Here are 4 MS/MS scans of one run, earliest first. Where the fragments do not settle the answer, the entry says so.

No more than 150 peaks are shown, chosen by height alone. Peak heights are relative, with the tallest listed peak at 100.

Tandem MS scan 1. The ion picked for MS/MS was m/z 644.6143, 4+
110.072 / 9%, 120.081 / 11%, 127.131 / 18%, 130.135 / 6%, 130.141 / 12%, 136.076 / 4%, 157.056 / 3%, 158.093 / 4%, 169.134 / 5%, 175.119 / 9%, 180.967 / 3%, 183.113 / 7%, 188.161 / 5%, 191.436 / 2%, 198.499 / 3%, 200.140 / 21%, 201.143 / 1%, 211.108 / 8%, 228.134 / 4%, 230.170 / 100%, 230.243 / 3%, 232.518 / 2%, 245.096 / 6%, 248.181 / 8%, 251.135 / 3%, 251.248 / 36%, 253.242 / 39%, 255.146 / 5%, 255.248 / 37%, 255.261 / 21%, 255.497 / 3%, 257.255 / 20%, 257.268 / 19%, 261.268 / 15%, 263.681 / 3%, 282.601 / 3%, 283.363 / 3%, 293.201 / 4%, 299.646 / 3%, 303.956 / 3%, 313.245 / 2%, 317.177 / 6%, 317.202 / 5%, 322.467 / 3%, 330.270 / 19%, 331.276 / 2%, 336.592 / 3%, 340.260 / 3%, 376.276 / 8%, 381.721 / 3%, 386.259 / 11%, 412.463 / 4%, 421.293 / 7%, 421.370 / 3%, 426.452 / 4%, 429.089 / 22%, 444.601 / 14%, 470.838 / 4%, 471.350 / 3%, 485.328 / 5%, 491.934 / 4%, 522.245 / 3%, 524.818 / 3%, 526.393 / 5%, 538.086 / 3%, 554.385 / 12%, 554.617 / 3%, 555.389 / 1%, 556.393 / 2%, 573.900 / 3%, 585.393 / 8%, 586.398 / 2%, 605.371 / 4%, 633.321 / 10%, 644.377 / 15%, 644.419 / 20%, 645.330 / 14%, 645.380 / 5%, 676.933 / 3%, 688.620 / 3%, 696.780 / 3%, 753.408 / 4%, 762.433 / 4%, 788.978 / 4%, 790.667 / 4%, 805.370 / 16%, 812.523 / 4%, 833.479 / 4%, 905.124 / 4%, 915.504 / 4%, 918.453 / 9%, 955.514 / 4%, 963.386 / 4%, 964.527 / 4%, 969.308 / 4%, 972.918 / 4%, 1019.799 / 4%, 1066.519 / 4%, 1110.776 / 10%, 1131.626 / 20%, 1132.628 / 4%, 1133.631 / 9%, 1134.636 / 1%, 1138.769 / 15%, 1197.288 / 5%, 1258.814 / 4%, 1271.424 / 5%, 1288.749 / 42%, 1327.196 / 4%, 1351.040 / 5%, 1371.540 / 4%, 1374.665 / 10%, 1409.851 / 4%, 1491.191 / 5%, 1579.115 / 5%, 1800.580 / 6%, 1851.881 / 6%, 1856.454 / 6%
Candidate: NLK(+229.16)PVK(+229.16)PM(+15.99)QFLGDEETVR
Confidence: fair, 70%
Not ruled out: NLK(+229.16)PVK(+229.16)P(+15.99)MQFLGDEETVR (speculative, 15%)
Localization is not certain.
Assigned peaks, taking the likeliest candidate:
whole tag	230.170
a2	200.140
tag reporter	127.131
y7	805.370
b6	1138.769
tag reporter	130.141
F immonium	120.081
y5	633.321
a6	1110.776
y8	918.453
y1	175.119
b2-NH3	211.108
b3	585.393
tag reporter	130.135
b3 2+	293.201
y1-NH3	158.093
b2	228.134
b3 isotope	586.398
a2 isotope	201.143

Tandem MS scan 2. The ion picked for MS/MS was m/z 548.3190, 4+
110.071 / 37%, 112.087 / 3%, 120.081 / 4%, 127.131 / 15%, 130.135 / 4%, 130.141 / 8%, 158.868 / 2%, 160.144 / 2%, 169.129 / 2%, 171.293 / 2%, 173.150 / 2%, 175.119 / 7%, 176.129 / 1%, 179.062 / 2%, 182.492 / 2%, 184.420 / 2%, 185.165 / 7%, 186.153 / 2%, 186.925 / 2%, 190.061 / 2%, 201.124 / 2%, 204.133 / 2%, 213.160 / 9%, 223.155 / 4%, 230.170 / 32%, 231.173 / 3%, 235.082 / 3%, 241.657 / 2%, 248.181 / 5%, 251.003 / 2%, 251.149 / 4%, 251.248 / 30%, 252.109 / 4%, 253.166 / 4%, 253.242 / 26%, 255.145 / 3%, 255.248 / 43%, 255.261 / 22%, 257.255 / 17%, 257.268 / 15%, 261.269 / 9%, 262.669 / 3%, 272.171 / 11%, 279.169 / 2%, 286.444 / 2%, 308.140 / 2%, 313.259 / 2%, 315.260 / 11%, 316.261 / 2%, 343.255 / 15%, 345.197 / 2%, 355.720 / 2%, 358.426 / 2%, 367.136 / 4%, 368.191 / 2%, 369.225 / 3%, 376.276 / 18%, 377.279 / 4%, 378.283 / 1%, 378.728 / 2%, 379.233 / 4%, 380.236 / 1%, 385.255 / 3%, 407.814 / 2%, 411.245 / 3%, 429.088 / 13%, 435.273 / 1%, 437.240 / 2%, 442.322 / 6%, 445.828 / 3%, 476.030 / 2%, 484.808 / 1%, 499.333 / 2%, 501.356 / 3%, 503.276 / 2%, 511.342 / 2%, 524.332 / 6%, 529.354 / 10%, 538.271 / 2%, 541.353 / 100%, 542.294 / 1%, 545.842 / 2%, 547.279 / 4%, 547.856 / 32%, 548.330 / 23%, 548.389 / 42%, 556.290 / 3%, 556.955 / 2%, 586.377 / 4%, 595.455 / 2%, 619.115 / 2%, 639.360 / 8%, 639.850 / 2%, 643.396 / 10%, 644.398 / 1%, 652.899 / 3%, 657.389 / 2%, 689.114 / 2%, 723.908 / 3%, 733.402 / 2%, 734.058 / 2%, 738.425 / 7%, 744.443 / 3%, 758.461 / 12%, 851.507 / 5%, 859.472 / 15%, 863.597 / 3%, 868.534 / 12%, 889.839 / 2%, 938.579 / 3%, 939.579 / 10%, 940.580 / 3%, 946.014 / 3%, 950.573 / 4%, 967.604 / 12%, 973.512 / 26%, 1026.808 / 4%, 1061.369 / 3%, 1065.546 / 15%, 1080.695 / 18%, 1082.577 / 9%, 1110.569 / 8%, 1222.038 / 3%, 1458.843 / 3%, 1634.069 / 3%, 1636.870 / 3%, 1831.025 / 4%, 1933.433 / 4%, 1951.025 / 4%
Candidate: (+229.16)-LVSGGTDNHLVLVDLRPR
Confidence: firm, 99%
Assigned peaks:
y4	541.353
H immonium	110.071
whole tag	230.170
b8	973.512
y9	1080.695
b1	343.255
tag reporter	127.131
b7	859.472
y7	868.534
y8	967.604
y2	272.171
a1	315.260
b5	643.396
b3	529.354
a9	1082.577
int(LV)	213.160
y5-NH3	639.360
b9	1110.569
tag reporter	130.141
int(LV-CO)	185.165
y1	175.119
y6-NH3	738.425
b2	442.322
y4-NH3	524.332
y7-NH3	851.507
int(DNH)	367.136
tag reporter	130.135
y8-NH3	950.573
int(HL)	251.149
int(NH)	252.109
int(HL-CO)	223.155
b4	586.377
y2-NH3	255.145
y3-NH3	411.245
y6-H2O 2+	369.225
R-NH3 immonium	112.087
y12 2+	723.908
y4-NH3 2+	262.669
b6	744.443
a3	501.356
whole tag isotope	231.173
b3-H2O	511.342
y11-H2O 2+	657.389
a1 isotope	316.261
b5 isotope	644.398

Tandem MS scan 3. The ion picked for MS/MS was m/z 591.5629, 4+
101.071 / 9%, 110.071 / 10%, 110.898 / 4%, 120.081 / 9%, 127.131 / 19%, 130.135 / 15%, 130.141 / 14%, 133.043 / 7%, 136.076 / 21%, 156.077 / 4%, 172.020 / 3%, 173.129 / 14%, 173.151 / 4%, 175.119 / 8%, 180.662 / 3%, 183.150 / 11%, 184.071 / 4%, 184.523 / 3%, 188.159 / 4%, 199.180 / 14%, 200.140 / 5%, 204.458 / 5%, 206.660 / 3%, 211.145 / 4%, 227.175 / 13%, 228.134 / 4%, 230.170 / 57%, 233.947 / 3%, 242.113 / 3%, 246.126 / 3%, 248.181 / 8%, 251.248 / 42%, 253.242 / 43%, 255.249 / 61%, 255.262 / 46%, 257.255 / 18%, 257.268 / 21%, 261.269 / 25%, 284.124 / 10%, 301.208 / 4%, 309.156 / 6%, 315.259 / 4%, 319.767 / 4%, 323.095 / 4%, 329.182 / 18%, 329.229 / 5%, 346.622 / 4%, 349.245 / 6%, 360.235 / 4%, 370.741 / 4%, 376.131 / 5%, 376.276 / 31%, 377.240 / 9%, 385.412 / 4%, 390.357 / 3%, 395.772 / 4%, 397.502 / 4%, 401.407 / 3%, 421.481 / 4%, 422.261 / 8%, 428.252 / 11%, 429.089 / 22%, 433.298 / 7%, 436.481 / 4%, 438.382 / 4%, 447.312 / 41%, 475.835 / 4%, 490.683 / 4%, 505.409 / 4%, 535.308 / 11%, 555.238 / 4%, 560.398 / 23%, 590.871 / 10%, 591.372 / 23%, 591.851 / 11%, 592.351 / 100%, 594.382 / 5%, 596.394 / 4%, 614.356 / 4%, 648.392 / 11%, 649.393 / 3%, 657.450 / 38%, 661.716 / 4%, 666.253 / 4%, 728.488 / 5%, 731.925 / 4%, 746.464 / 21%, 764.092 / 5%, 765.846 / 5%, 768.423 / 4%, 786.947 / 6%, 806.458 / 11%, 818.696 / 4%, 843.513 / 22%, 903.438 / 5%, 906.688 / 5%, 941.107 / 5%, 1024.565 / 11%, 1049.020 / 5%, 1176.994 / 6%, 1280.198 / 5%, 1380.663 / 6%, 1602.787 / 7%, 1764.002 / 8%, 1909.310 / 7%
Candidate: SLQVVSNASC(+57.02)TTNC(+57.02)LAPLAK(+229.16)
Confidence: good, 90%
Assigned peaks:
whole tag	230.170
y2	447.312
y4	657.450
y1	376.276
y3	560.398
tag reporter	127.131
b3	329.182
tag reporter	130.135
a2	173.129
tag reporter	130.141
b4	428.252
Q immonium	101.071
C(cam) immonium	133.043
y5	728.488
y4 2+	329.229
b6	614.356

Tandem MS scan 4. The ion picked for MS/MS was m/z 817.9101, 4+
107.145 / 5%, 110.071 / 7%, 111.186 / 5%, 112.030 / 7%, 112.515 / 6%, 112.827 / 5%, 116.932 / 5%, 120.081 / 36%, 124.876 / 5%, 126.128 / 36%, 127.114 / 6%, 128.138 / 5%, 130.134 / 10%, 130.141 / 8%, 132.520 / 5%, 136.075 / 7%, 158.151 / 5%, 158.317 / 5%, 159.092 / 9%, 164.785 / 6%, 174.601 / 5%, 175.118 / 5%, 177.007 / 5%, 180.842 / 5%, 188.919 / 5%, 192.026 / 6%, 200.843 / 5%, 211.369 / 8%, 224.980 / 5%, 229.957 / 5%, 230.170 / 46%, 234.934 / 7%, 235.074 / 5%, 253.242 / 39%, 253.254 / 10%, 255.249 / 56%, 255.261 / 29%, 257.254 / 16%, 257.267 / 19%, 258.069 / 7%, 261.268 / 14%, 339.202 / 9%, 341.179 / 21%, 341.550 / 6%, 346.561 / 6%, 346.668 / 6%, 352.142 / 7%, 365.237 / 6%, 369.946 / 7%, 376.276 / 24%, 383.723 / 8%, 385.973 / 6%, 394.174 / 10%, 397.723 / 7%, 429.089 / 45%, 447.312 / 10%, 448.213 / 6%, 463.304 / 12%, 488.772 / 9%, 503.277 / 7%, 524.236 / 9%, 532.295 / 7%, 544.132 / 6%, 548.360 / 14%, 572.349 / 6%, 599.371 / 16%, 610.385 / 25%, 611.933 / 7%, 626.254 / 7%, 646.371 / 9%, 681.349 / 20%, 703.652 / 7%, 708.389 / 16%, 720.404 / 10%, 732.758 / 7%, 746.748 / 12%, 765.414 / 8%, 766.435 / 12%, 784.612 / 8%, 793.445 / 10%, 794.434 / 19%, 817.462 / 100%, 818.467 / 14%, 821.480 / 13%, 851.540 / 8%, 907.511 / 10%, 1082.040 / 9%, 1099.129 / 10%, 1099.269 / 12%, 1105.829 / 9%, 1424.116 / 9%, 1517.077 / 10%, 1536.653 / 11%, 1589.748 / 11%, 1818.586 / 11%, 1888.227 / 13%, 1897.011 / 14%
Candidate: (+229.16)-HEGAGILSM(+15.99)ANAGPNTN(+0.98)GSQFFIC(+57.02)TAK(+229.16)
Confidence: tentative, 60%
Not ruled out: (+229.16)-HEGAGILSM(+15.99)AN(+0.98)AGPNTNGSQFFIC(+57.02)TAK(+229.16) (speculative, 15%); (+229.16)-HEGAGILSM(+15.99)ANAGPN(+0.98)TNGSQFFIC(+57.02)TAK(+229.16) (speculative, 10%)
Assigned peaks, taking the likeliest candidate:
whole tag	230.170
F immonium	120.081
tag reporter	126.128
y1	376.276
b5 2+	341.179
b5	681.349
b6	794.434
y4	708.389
y3	548.360
y5	821.480
a6	766.435
y2	447.312
tag reporter	130.134
b7	907.511
b8-H2O 2+	488.772
tag reporter	130.141
H immonium	110.071
b6 2+	397.723
tag reporter	128.138

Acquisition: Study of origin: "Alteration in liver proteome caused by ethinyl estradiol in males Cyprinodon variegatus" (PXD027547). Sample organism: Cyprinodon variegatus. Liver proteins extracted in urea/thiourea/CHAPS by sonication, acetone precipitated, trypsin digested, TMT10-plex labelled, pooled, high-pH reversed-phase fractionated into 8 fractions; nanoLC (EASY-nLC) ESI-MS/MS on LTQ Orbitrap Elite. The digesting enzyme was trypsin. Data acquired on LTQ Orbitrap Elite.